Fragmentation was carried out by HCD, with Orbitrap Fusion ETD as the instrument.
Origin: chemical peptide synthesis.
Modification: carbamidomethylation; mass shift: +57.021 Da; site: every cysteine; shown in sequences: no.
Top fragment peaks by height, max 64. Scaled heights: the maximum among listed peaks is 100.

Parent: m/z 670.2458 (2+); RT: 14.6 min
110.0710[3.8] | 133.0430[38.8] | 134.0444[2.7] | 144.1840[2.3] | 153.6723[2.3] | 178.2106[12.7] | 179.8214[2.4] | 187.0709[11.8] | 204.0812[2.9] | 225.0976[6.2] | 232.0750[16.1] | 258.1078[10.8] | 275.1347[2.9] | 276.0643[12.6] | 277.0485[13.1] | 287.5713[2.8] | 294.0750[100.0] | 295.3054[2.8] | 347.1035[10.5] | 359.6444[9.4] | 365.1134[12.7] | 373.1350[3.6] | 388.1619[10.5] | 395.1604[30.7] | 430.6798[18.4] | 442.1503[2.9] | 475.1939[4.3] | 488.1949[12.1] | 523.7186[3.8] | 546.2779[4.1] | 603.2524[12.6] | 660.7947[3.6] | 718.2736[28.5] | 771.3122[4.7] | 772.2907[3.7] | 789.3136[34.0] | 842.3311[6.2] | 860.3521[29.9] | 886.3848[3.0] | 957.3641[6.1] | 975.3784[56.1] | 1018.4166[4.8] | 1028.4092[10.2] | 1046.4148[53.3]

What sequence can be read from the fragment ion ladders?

With a charge of 2+, the precursor at m/z 670.2458 amounts to 1338.477 Da as a neutral molecule.

y series read C-terminus first; origin at water plus a proton (19.018):
y1 134.0444: +115.0266 = D
y2 294.0750: +160.0306 = C(+57.02)
y3 365.1134: +71.0384 = A
Subtracting the last y ion from MH+: 974.37 = a gap of unknown composition

Reading from the N-terminal end, the b series starts at a proton (1.007):
b2 225.0976: +224.0903 = a gap, perhaps H + S
b3 388.1619: +163.0643 = Y
b4 475.1939: +87.0320 = S
b5 603.2524: +128.0585 = Q
b6 718.2736: +115.0212 = D
b7 789.3136: +71.0400 = A
b8 860.3521: +71.0385 = A
b9 975.3784: +115.0263 = D
b10 1046.4148: +71.0364 = A
MH+ less water exceeds the last b ion by 275.06, corresponding to a gap, perhaps C(+57.02) + D

What the steps support is [224.0903]YSQDAADACD; they leave the rest open.

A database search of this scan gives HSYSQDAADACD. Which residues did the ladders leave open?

224.0903: HS, 224.091 by calculation
Whole peptide: calculated 1338.478 Da, measured 1338.477.

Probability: 0.99
Assignments: [(134.0444, "y1"), (294.0750, "y2"), (365.1134, "y3"), (225.0976, "b2"), (388.1619, "b3"), (475.1939, "b4"), (603.2524, "b5"), (718.2736, "b6"), (359.6444, "b6(2+)"), (789.3136, "b7"), (395.1604, "b7(2+)"), (860.3521, "b8"), (430.6798, "b8(2+)"), (975.3784, "b9"), (488.1949, "b9(2+)"), (1046.4148, "b10"), (523.7186, "b10(2+)"), (276.0643, "y2-H2O"), (347.1035, "y3-H2O"), (771.3122, "b7-H2O"), (772.2907, "b7-NH3"), (842.3311, "b8-H2O"), (957.3641, "b9-H2O"), (1028.4092, "b10-H2O"), (1018.4166, "a10"), (187.0709, "internal DA"), (204.0812, "internal AC-CO"), (232.0750, "internal AC"), (258.1078, "internal DAA"), (373.1350, "internal DAAD"), (110.0710, "immonium H"), (133.0430, "immonium C(cam)")]